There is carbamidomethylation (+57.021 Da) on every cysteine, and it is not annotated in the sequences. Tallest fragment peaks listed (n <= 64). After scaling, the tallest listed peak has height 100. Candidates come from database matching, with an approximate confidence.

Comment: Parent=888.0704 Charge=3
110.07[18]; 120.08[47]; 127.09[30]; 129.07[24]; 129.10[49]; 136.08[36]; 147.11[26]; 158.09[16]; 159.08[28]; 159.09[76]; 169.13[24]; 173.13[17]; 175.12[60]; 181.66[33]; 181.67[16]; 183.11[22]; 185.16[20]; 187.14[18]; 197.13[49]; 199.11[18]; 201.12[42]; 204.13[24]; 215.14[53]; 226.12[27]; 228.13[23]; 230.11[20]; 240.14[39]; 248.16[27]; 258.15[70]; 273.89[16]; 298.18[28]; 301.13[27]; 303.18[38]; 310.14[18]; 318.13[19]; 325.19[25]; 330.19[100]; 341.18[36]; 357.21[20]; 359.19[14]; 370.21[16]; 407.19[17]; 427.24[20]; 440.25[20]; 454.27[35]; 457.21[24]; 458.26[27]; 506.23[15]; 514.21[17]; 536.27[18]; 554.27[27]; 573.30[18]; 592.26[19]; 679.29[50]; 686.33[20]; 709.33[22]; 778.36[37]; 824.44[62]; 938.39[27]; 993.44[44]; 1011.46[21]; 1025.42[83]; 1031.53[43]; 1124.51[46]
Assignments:
| m/z | ion |
|---|---|
| 110.07 | imm(H) |
| 136.08 | imm(Y) |
| 158.09 | y1-NH3 |
| 175.12 | y1 |
| 240.14 | VGT-H2O internal |
| 258.15 | VGT internal |
| 301.13 | b2 |
| 303.18 | y2 |
| 310.14 | PDP internal |
| 357.21 | GSIV internal |
| 506.23 | b10(2+) |
| 592.26 | y4 |
| 679.29 | y5 |
| 709.33 | b6 |
| 778.36 | y6 |
| 938.39 | y7 |
| 993.44 | b10-H2O |
| 1011.46 | b10 |
| 1025.42 | y8 |
| 1124.51 | y21-NH3(2+) |
Peptide call: YHPDPVGTGSIVADEVSCVSCEQR
ID confidence: probable, 90%
Modifications: only the fixed ones
Formula: C110H172N32O41S2
Theoretical neutral mass: 2661.1799 Da
Matched intensity: 35%
Organism: Mycobacterium tuberculosis
Neutral mass: 2661.189 Da

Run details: Sample source (organism): Mycobacterium tuberculosis H37Rv. Proteins were digested with trypsin. Instrument | Orbitrap Eclipse.